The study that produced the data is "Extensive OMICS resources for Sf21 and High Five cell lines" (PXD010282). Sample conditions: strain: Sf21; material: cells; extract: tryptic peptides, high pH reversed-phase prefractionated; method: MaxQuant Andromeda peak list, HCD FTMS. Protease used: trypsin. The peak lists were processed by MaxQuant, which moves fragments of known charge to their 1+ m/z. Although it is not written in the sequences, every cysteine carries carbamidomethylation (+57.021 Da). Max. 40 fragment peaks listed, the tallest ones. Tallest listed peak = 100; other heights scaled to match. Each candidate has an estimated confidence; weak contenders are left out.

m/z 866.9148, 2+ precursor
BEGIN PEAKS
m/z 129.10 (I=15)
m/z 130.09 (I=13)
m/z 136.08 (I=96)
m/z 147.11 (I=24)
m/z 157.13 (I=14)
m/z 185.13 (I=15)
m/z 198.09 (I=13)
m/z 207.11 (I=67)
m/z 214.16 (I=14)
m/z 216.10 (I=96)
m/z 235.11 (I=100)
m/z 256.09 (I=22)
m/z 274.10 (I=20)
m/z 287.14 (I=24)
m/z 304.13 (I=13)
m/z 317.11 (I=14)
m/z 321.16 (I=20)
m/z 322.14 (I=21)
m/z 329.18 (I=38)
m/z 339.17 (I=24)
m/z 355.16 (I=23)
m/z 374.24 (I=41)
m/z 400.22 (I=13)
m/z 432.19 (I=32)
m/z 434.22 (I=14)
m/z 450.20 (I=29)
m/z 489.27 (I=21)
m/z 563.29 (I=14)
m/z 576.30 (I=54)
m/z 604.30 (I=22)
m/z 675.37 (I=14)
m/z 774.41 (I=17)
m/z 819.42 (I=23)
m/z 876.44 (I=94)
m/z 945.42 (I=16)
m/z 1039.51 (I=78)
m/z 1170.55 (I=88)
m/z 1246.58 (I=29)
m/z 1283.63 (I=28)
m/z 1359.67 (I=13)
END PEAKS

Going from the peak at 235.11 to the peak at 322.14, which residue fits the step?
Gap of 87.03 observed, consistent with residue mass 87.03 for serine (S).

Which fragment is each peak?
129.10 y1-H2O
130.09 y1-NH3
136.08 Y immonium
147.11 y1
198.09 internal SQ-H2O
207.11 a2
216.10 internal SQ
235.11 b2
287.14 internal ASQ
304.13 b3-H2O
317.11 internal SDN
322.14 b3
329.18 internal SQI
374.24 y3
400.22 internal ASQI
432.19 b4-H2O
450.20 b4
489.27 y4
563.29 b5
576.30 y5
675.37 y6
819.42 y8
876.44 y9
1039.51 y10
1170.55 y11
1283.63 y12

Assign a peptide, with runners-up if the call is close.
YASQIMYGGSVSDNIK
Match probability: 0.99

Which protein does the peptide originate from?
Cyclic GMP-AMP synthase-like receptor (LOC118261912, A0A2H1W736, Spodoptera frugiperda), residues 55 to 70.

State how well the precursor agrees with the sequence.
A theoretical m/z of 866.9142 puts the error at +0.7 ppm.

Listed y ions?
y1, y3, y4, y5, y6, y8, y9, y10, y11 and y12.

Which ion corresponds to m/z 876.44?
Identity of m/z 876.44: y9 - the last 9 residues (GGSVSDNIK), charge 1+.